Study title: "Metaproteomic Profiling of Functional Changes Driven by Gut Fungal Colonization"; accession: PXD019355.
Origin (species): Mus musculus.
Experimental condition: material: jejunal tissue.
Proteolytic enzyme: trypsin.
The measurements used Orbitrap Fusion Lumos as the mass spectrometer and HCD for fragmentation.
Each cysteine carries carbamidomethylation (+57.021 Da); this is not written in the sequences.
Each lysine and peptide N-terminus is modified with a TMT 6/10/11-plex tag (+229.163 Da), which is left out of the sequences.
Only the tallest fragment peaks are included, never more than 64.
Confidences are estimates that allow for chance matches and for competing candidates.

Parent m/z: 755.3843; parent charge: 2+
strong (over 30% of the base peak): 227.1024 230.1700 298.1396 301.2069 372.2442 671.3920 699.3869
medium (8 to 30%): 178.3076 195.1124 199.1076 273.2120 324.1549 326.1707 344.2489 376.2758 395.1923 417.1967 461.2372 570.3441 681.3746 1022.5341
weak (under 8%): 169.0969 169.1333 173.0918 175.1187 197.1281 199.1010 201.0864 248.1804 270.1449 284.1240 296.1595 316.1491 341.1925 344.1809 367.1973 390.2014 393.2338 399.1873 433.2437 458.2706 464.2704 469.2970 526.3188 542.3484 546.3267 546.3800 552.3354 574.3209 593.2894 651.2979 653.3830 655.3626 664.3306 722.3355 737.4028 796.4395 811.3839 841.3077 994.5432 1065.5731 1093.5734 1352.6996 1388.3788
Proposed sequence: AAPTEPPEAPEAT [very strong, 99%]
PTMs: only the fixed ones
Chemical formula: C63[13C]4H105N14[15N]O24
Monoisotopic mass: 1508.7561 Da
Precursor error: -1.4 ppm
Explained intensity: 78%
Backbone bonds with an ion: 8 of 12
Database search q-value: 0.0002
Protein's organism: Mus musculus
Termini: one end was not made by the enzyme
Stretches of unproven order: P7-E8, P10-T13
Peaks accounted for: 169.10 = AP internal; 173.09 = y2-H2O; 195.11 = PP internal; 199.11 = PT internal; 201.09 = EA internal; 227.10 = EP internal; 230.17 = cleaved tag; 270.14 = APT internal; 273.21 = a1; 298.14 = PEA internal; 301.21 = b1; 324.15 = EPP internal; 344.25 = a2; 372.24 = b2; 395.19 = PPEA internal; 399.19 = y4-H2O; 417.20 = y4; 469.30 = b3; 542.35 = a4; 552.34 = b4-H2O; 570.34 = b4; 651.30 = PTEPPE internal; 671.39 = a5; 681.37 = b5-H2O; 699.39 = b5; 796.44 = b6; 811.38 = y8; 994.54 = a8; 1022.53 = b8; 1065.57 = a9; 1093.57 = b9